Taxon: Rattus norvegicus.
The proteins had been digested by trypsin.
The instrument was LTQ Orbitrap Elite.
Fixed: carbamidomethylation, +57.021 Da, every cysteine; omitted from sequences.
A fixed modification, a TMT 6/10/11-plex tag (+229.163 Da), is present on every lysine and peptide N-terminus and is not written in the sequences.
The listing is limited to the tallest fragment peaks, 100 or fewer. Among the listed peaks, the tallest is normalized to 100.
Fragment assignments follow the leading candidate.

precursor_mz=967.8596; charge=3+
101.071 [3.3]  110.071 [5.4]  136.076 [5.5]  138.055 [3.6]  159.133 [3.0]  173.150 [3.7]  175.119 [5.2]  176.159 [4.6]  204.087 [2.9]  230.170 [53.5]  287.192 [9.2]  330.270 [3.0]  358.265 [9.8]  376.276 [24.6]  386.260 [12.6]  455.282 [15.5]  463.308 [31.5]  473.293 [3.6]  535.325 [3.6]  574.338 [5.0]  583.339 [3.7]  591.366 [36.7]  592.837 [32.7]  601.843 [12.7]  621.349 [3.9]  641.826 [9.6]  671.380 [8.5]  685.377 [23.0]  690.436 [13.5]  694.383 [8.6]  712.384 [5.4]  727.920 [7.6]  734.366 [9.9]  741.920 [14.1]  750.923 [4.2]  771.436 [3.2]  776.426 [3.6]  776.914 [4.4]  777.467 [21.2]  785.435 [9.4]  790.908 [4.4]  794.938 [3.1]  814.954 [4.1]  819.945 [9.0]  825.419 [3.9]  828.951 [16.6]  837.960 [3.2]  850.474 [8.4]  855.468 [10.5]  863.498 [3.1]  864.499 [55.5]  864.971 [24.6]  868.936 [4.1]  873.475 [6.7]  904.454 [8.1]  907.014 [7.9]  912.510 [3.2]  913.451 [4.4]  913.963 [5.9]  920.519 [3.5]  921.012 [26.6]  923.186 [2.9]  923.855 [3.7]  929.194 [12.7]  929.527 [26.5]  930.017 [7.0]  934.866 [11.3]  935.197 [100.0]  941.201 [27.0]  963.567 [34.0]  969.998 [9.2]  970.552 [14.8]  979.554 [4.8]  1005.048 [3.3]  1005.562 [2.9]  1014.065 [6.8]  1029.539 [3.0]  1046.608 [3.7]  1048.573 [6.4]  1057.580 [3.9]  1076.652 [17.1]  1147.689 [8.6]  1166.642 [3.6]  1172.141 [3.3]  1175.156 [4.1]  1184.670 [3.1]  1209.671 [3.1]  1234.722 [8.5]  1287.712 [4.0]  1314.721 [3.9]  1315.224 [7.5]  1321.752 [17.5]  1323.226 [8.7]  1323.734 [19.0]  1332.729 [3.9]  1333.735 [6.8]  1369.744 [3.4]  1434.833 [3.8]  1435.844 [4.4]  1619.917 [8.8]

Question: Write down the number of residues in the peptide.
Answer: Peptide length = 21 residues.

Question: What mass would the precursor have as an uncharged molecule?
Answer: That works out to 2900.557 Da: (m/z − 1.00728) × 3.

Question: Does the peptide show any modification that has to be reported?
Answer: Yes. To report: phosphorylation on S3.

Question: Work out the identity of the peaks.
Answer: 376.276 = y1 +K, 463.308 = y2 +S, 591.366 = y3 +Q, 690.436 = y4 +V, 777.467 = y5 +S, 864.499 = y6 +S, 963.567 = y7 +V, 1076.652 = y8 +I, 1147.689 = y9 +A, 1234.722 = y10 +S, 1321.752 = y11 +S, 1434.833 = y12 +I, 1619.917 = y14 +GQ, 1046.608 = y16 2+ +KD, 1175.156 = y18 2+ +QE, 287.192 = b1 +G, 386.260 = b2 +V, 641.826 = b7 2+, 734.366 = b9 2+ +GQ, 790.908 = b10 2+ +I, 913.451 = b13 2+ +SSA, 969.998 = b14 2+ +I, 1166.642 = y18-NH3 2+, 1209.671 = y19-H3PO4 2+, 455.282 = b3-H3PO4, 583.339 = b4-H3PO4, 712.384 = b5-H3PO4, 535.325 = b6-H3PO4 2+, 1184.670 = b7-H3PO4, 592.837 = b7-H3PO4 2+, 621.349 = b8-H3PO4 2+, 1369.744 = b9-H3PO4, 685.377 = b9-H3PO4 2+, 741.920 = b10-H3PO4 2+, 785.435 = b11-H3PO4 2+, 825.419 = b11-H2O 2+, 828.951 = b12-H3PO4 2+, 868.936 = b12-H2O 2+, 904.454 = b13-H2O 2+, 921.012 = b14-H3PO4 2+, 970.552 = b15-H3PO4 2+, 1014.065 = b16-H3PO4 2+, 1057.580 = b17-H3PO4 2+, 358.265 = a2, 935.197 = parent-H3PO4 3+, 473.293 = int KD, 101.071 = imm. Q, 230.170 = intact tag, 1435.844 = y12 M+1

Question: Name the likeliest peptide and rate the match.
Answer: GVS[+79.9663]QEKDGQISSAIVSSVQSK, 0.99

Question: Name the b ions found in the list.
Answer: b1, b2, b7, b9, b10, b13 and b14.

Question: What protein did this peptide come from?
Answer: Splicing factor, suppressor of white-apricot homolog (Sfswap, D3ZTQ1), residues 901 to 921.